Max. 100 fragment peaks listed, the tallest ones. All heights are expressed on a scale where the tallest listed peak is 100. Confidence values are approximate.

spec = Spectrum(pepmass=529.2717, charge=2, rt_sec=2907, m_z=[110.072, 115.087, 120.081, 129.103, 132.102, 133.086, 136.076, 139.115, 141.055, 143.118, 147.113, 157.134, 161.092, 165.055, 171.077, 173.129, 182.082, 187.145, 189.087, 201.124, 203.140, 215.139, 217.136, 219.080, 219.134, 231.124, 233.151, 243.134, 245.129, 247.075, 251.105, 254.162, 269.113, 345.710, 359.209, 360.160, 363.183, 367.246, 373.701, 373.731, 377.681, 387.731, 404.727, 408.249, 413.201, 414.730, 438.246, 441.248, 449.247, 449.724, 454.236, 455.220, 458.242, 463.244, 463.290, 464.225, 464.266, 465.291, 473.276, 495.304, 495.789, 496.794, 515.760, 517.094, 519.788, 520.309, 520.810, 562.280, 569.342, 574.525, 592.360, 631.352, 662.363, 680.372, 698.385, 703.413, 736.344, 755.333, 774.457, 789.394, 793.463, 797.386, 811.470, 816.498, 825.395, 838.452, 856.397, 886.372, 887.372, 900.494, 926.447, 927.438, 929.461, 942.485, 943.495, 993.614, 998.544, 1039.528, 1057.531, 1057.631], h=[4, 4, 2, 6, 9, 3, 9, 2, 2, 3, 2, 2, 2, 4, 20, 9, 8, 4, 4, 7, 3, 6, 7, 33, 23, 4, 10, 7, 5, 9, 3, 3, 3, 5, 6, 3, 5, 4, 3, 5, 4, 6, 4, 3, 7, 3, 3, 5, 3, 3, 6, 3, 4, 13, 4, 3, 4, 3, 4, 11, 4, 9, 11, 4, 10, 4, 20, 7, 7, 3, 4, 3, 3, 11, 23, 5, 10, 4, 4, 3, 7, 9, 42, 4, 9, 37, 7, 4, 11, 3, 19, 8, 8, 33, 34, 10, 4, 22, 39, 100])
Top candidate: DMLEKHATL
Match confidence: 0.99
Other candidates: none
Modifications: none
Molecular formula: C45H76N12O15S
Mass error: +1.4 ppm
Explained intensity: 30%
Bonds covered: 7 of 8
Precursor neutral mass: 1056.529 Da
Labelled peaks: 132.102 y1 | 233.151 y2 | 441.248 y4 | 569.342 y5 | 698.385 y6 | 811.470 y7 | 247.075 b2 | 360.160 b3 | 377.681 b6^2 | 825.395 b7 | 413.201 b7^2 | 926.447 b8 | 215.139 y2-H2O | 680.372 y6-H2O | 793.463 y7-H2O | 463.244 y8-NH3^2 | 736.344 b6-H2O | 219.080 a2 | 1057.531 p | 438.246 internal KHAT | 110.072 imm H

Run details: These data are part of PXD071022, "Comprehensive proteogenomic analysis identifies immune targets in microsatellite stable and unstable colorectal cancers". The sample originates from Homo sapiens. Enzyme: none (no digestion step). Data acquired on Orbitrap Ascend.